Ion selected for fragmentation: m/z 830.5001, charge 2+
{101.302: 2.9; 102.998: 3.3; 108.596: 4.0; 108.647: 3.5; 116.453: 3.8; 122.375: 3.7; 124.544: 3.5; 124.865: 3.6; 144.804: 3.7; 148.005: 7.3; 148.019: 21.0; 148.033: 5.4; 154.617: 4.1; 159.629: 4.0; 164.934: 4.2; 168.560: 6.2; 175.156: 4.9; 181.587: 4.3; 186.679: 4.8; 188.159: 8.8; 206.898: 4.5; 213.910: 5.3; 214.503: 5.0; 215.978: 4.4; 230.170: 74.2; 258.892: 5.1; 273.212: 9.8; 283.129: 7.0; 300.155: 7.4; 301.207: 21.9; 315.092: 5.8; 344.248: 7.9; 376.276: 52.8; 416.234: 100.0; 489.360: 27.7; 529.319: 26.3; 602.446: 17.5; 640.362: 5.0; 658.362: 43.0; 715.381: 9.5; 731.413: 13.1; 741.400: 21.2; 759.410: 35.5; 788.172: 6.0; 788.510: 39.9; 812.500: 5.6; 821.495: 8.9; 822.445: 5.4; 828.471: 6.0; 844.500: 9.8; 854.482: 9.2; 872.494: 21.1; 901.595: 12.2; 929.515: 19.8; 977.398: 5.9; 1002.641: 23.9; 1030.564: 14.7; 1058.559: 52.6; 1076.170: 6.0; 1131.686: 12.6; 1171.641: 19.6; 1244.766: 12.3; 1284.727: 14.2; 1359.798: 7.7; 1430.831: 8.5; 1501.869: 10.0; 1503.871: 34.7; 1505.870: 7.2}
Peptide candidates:
#1 [+229.1629]-ADIETIGEILK[+229.1629] | confident, 99%
PTMs: a TMT 6/10/11-plex tag on the N-terminus and a TMT 6/10/11-plex tag on K11
Protein match: Heterogeneous nuclear ribonucleoprotein K (Hnrnpk, P61979)
Position in protein: 92-102
Termini: one end was not made by the enzyme
Order not shown by the fragments: none
Peak annotations:
- intact tag, 230.170
- a1, 273.212
- int(IGE), 300.155
- b1, 301.207
- y1, 376.276
- b2, 416.234
- y2, 489.360
- b3, 529.319
- y3, 602.446
- b4, 658.362
- a5, 731.413
- b5-H2O, 741.400
- b5, 759.410
- y5, 788.510
- prec-H2O^2+, 821.495
- a6, 844.500
- b6-H2O, 854.482
- b6, 872.494
- y6, 901.595
- b7, 929.515
- y7, 1002.641
- a8, 1030.564
- b8, 1058.559
- y8, 1131.686
- b9, 1171.641
- y9, 1244.766
- b10, 1284.727
- y10, 1359.798

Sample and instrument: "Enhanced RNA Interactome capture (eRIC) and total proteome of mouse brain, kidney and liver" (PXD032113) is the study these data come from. The sample derives from Mus musculus. Recorded for this sample: strain: C57BL/6J; genotype: wild type. enzyme=trypsin. Instrument used: Orbitrap Fusion Lumos.